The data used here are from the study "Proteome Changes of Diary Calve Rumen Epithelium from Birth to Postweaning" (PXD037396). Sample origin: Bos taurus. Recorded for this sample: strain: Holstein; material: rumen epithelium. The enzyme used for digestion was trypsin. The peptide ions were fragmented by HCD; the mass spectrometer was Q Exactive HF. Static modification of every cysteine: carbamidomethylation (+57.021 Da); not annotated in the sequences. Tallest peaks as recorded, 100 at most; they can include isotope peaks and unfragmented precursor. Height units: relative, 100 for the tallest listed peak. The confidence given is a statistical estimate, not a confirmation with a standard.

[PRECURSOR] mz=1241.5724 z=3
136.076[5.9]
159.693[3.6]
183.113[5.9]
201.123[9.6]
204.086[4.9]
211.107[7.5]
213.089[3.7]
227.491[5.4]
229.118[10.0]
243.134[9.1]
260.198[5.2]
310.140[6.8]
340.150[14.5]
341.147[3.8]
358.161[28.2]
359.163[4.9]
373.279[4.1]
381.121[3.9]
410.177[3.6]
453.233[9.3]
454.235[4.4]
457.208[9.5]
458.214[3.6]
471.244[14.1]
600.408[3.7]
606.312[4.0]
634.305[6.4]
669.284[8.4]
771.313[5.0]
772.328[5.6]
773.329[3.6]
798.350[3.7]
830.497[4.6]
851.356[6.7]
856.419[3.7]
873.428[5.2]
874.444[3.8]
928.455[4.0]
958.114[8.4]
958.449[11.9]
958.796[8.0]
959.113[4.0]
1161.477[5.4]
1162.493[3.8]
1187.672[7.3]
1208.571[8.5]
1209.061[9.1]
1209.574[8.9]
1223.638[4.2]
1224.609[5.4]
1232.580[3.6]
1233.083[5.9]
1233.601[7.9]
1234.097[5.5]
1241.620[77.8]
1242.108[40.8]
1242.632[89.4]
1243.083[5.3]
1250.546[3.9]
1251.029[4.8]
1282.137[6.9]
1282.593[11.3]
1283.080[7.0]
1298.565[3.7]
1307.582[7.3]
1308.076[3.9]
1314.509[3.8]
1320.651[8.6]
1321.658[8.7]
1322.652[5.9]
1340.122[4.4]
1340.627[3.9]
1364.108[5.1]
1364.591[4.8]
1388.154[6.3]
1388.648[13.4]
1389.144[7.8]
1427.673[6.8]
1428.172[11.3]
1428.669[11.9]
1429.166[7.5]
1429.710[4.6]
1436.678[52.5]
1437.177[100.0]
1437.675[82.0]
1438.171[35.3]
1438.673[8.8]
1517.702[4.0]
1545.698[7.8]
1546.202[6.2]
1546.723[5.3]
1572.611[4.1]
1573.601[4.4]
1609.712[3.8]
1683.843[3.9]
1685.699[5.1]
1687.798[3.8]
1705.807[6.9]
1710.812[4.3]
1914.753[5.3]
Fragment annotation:
imm(Y): 136.076
a_2: 201.123
b_2-H2O: 211.107
b_2: 229.118
y_2: 260.198
PPD internal: 310.140
b_3-H2O: 340.150
b_3: 358.161
b_3 isotope: 359.163
y_3: 373.279
YGC internal: 381.121
b_4-H2O: 453.233
b_4-H2O isotope: 454.235
PPDF internal: 457.208
PPDF internal isotope: 458.214
b_4: 471.244
y_5: 600.408
a_5: 606.312
b_5: 634.305
PPDFPD internal: 669.284
y_7: 830.497
b_7: 851.356
y_10: 1187.672
y_20²⁺: 1208.571
b_11: 1307.582
y_23²⁺: 1388.154
y_23²⁺ isotope: 1388.648
y_23²⁺ 2nd isotope: 1389.144
y_24-H2O²⁺: 1427.673
y_24-H2O²⁺ isotope: 1428.172
y_24-H2O²⁺ 2nd isotope: 1428.669
y_24-H2O²⁺ 3rd isotope: 1429.166
y_24²⁺: 1436.678
y_24²⁺ isotope: 1437.177
y_24²⁺ 2nd isotope: 1437.675
y_24²⁺ 3rd isotope: 1438.171
Proposed sequence: EVELYGCPPDFPDEEEEEEEINDKTENIIIK (confident)
PTMs: only the fixed ones
Calculated monoisotopic mass: 3721.6717 Da
Precursor mass error: +6.4 ppm
Share of listed intensity explained: 49%
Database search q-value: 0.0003
Species: Bos taurus